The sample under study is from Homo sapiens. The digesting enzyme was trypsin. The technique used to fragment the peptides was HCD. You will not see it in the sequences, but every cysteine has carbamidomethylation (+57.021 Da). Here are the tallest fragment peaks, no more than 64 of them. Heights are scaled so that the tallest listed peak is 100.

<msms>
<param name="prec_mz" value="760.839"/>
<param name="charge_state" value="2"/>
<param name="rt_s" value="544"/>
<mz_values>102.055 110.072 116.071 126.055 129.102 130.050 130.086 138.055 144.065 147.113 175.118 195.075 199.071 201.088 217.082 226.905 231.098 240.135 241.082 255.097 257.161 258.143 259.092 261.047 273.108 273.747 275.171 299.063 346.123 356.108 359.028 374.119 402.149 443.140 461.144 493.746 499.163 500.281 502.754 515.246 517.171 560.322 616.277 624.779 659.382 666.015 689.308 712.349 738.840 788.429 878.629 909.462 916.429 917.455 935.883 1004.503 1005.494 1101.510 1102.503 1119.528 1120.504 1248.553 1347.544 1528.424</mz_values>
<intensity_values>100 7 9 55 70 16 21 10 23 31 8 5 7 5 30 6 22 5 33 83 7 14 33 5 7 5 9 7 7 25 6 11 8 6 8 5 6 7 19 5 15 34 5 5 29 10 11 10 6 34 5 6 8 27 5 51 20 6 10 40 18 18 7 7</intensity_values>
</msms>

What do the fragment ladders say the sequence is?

With a charge of 2+, the precursor at m/z 760.839 amounts to 1519.663 Da as a neutral molecule.

The y ladder begins at 19.018 (water plus a proton) and is read from the C-terminus:
y1 147.113: +128.095 = K
y2 275.171: +128.058 = Q
y4 560.322: +285.151 = perhaps E + R, or V + W (order unknown)
y5 659.382: +99.060 = V
y6 788.429: +129.047 = E
y7 917.455: +129.026 = E
y8 1004.503: +87.048 = S
y9 1119.528: +115.025 = D
y10 1248.553: +129.025 = E
Delta (MH+ - last y): 272.12 = a stretch that the mass alone does not identify

Take a proton (1.007) as the start and read the b series from the N-terminus:
b1 144.065: +143.058 = T with the terminal +42.01
b2 273.108: +129.043 = E
b3 402.149: +129.041 = E
b4 517.171: +115.022 = D

Reading, N- to C-terminus: [+42.0106]-TEEDSEEV[gap 285.151]QK (unresolved stretches are given as masses).

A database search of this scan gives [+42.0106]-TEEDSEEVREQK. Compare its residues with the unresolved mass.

285.151 = RE (calculated 285.144)
Peptide mass: 1519.664 Da (calculated).

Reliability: almost certain, 99%
Assigned peaks:
* 147.113 = y(1)
* 275.171 = y(2)
* 560.322 = y(4)
* 659.382 = y(5)
* 788.429 = y(6)
* 917.455 = y(7)
* 1004.503 = y(8)
* 502.754 = y(8)++
* 1119.528 = y(9)
* 1248.553 = y(10)
* 624.779 = y(10)++
* 689.308 = y(11)++
* 144.065 = b(1)
* 273.108 = b(2)
* 402.149 = b(3)
* 517.171 = b(4)
* 129.102 = y(1)-H2O
* 130.086 = y(1)-NH3
* 257.161 = y(2)-H2O
* 258.143 = y(2)-NH3
* 493.746 = y(8)-H2O++
* 1101.510 = y(9)-H2O
* 1102.503 = y(9)-NH3
* 616.277 = y(10)-NH3++
* 255.097 = b(2)-H2O
* 499.163 = b(4)-H2O
* 116.071 = a(1)
* 199.071 = internal SE-H2O
* 217.082 = internal SE
* 231.098 = internal EE-CO
* 241.082 = internal EE-H2O
* 259.092 = internal EE
* 346.123 = internal SEE
* 356.108 = internal EED-H2O
* 374.119 = internal EED
* 102.055 = immonium E